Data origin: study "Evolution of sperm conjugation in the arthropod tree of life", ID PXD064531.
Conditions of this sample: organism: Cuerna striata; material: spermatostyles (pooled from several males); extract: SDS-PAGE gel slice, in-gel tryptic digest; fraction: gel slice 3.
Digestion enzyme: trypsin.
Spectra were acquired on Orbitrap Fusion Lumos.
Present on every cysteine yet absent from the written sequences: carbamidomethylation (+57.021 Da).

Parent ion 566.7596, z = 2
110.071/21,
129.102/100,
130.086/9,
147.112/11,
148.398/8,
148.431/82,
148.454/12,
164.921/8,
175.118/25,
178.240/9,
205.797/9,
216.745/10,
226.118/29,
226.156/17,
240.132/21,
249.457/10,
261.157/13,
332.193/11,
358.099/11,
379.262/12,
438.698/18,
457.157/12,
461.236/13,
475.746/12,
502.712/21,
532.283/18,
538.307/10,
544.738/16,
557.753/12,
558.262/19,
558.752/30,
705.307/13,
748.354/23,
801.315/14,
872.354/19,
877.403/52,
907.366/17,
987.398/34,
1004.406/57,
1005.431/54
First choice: KPSDEDEANK
Estimated confidence: 0.99
Modifications: none | Calculated mass: 1131.5044 Da | Precursor error: +0.2 ppm | Matched intensity: 43% | Cleavages seen: 7 of 9 | From protein: Uncharacterized protein (g.15511, A0A1B6GPT9) | Residues the ladder does not order: S3-D4, E5-D6
Assigned peaks:
110.071/21 unknown,
129.102/100 y1-H2O,
130.086/9 y1-NH3,
147.112/11 y1,
148.398/8 unknown,
148.431/82 unknown,
148.454/12 unknown,
164.921/8 unknown,
175.118/25 unknown,
178.240/9 unknown,
205.797/9 unknown,
216.745/10 unknown,
226.118/29 unknown,
226.156/17 b2,
240.132/21 unknown,
249.457/10 unknown,
261.157/13 y2,
332.193/11 y3,
358.099/11 unknown,
379.262/12 unknown,
438.698/18 unknown,
457.157/12 unknown,
461.236/13 y4,
475.746/12 unknown,
502.712/21 y9 2+,
532.283/18 unknown,
538.307/10 unknown,
544.738/16 unknown,
557.753/12 parent-H2O 2+,
558.262/19 y5-H2O,
558.752/30 unknown,
705.307/13 y6,
748.354/23 unknown,
801.315/14 b7,
872.354/19 b8,
877.403/52 unknown,
907.366/17 y8,
987.398/34 y9-NH3,
1004.406/57 y9,
1005.431/54 unknown